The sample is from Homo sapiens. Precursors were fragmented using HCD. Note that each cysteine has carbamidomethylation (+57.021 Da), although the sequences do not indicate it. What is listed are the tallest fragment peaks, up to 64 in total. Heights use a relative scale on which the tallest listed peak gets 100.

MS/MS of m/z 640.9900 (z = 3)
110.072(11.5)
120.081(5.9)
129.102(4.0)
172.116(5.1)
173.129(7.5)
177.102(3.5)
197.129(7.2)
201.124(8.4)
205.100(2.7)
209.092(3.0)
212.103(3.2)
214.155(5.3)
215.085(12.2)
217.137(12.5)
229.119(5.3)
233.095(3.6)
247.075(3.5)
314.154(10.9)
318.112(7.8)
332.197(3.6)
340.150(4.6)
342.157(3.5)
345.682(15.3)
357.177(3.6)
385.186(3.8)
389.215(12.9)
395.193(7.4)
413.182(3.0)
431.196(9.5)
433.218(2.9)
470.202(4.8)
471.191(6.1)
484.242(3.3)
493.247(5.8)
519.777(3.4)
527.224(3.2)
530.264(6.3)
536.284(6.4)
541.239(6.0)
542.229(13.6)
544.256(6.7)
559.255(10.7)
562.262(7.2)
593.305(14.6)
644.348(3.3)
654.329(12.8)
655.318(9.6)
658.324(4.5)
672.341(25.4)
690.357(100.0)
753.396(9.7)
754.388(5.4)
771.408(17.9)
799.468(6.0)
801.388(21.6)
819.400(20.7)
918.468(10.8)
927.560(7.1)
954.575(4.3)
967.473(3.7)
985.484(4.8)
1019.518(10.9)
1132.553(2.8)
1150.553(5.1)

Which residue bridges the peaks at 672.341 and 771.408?
Here the gap is 99.067, a match for valine (V) with its residue mass of 99.068.

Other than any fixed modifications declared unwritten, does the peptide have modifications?
None.

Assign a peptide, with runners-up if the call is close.
QIDMALVMTVEPGFGGQK
How sure: almost certain, 99%

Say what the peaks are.
120.081: immonium F, 129.102: y_1-H2O, 173.129: internal TV-CO, 201.124: internal TV, 205.100: internal MT-CO, 214.155: a_2, 215.085: internal MT-H2O, 229.119: internal ID, 233.095: internal MT, 247.075: internal DM, 318.112: internal DMA, 332.197: y_3, 340.150: b_3-NH3, 345.682: y_7²⁺, 357.177: b_3, 389.215: y_4, 431.196: internal IDMA, 471.191: b_4-NH3, 536.284: y_5, 541.239: b_5-H2O, 542.229: b_5-NH3, 544.256: internal PGFGGQ, 559.255: b_5, 593.305: y_6, 644.348: a_6, 654.329: b_6-H2O, 655.318: b_6-NH3, 672.341: b_6, 690.357: y_7, 753.396: b_7-H2O, 754.388: b_7-NH3, 771.408: b_7, 801.388: y_8-H2O, 819.400: y_8, 918.468: y_9, 985.484: b_9-H2O, 1019.518: y_10, 1132.553: y_11-H2O, 1150.553: y_11

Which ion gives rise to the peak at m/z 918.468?
The ion y_9 gives the peak at m/z 918.468; it corresponds to the last 9 residues (VEPGFGGQK), charge 1+.

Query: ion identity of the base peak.
Peak at m/z 690.357, assigned y_7: the last 7 residues (PGFGGQK), charge 1+.

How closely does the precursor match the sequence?
The expected m/z is 640.9901, making the error -0.2 ppm.